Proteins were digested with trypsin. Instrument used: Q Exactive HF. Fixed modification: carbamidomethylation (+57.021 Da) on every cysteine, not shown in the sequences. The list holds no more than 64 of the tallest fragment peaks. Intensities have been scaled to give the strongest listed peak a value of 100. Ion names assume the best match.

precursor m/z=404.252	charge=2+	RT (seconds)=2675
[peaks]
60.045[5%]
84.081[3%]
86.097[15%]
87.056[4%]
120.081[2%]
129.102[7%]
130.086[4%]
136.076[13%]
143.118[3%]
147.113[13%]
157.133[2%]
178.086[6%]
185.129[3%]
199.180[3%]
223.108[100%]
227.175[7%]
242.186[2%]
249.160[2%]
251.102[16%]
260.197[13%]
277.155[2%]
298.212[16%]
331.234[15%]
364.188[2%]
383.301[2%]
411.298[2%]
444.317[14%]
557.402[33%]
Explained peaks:
223.108	a2
557.402	y5
298.212	int. LIA
251.102	b2
331.234	y3
86.097	imm. L/I
444.317	y4
136.076	imm. Y
147.113	y1
227.175	int. IL
129.102	y1-H2O
60.045	a1
130.086	y1-NH3
199.180	int. IL-CO
185.129	int. IA
84.081	imm. K-NH3
249.160	int. YI-CO
364.188	b3
157.133	int. IA-CO
277.155	int. YI
411.298	int. ILIA
Candidates:
1. SYILIAK	possible, 60%
Observed mass: 806.489 Da